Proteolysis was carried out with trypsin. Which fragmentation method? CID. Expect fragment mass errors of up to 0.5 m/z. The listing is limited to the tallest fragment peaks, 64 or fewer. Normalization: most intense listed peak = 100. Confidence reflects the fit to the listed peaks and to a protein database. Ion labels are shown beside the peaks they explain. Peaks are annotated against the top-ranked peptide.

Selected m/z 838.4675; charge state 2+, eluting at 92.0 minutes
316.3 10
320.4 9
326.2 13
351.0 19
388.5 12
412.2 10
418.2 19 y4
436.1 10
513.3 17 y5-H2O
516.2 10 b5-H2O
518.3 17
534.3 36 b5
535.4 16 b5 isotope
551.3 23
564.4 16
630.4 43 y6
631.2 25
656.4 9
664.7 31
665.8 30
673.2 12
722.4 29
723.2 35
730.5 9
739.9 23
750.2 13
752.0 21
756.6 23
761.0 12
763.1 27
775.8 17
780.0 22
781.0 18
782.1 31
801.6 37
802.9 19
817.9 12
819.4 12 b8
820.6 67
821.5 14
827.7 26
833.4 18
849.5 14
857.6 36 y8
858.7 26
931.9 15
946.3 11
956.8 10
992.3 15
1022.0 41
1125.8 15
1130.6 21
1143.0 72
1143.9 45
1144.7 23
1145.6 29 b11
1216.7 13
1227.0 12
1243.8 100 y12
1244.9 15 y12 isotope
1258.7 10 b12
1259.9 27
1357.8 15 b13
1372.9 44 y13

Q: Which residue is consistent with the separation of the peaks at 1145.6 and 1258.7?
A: A difference of 113.1 is observed; it matches leucine or isoleucine (L/I), residue mass 113.1.

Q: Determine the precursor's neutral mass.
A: M = (m/z − 1.00728) × 2 = 1674.920 Da.

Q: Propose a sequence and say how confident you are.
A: VGFETGEVQVVLVTAK - 0.99